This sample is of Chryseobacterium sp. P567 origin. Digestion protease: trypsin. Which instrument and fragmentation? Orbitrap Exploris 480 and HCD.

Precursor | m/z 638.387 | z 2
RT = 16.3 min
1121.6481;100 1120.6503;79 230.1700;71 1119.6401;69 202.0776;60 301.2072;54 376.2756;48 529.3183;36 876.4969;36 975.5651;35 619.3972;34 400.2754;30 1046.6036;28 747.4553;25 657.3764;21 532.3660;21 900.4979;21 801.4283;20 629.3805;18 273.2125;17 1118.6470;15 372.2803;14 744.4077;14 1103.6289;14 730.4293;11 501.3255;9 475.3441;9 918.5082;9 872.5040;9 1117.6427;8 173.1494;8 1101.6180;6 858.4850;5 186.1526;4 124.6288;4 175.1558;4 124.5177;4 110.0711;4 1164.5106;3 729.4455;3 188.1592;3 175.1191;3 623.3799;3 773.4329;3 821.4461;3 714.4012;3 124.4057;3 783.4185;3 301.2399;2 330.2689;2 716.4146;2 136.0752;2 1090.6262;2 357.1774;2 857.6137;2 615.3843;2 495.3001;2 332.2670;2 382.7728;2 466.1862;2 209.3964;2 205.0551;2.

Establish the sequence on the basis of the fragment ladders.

The neutral mass is 1274.759 Da for the 2+ precursor at m/z 638.387.

The y ions, taken from the C-terminus, build up from water plus a proton (19.018):
y1 376.2756: +357.2578 = K(+229.16)
y2 475.3441: +99.0685 = V
y3 532.3660: +57.0219 = G
y4 619.3972: +87.0312 = S
y5 747.4553: +128.0581 = Q
y6 876.4969: +129.0416 = E
y7 975.5651: +99.0682 = V
Delta mass, final y ion to intact peptide (MH+): 300.20 = A with the terminal +229.16

With a proton (1.007) as the starting point, the b ladder from the N-terminus reads:
b1 301.2072: +300.1999 = A with the terminal +229.16
b2 400.2754: +99.0682 = V
b3 529.3183: +129.0429 = E
b4 657.3764: +128.0581 = Q
b5 744.4077: +87.0313 = S
b6 801.4283: +57.0206 = G
b7 900.4979: +99.0696 = V
From the last b ion to the whole peptide (MH+ - H2O): 357.26 = K(+229.16)

Sequence matched: (+229.16)-AVEQSGVK(+229.16) (theoretical mass 1274.760 Da).

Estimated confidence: almost certain, 99%
Labelled peaks:
230.17 whole tag
301.21 b1
376.28 y1
529.32 b3
876.50 y6
975.57 y7
619.40 y4
400.28 b2
747.46 y5
657.38 b4
532.37 y3
900.50 b7
801.43 b6
629.38 p-H2O^2
273.21 a1
372.28 a2
744.41 b5
730.43 y5-NH3
501.33 a3
475.34 y2
872.50 a7
858.49 y6-H2O
729.45 y5-H2O
773.43 a6
783.42 b6-H2O
716.41 a5
357.18 int. VEQ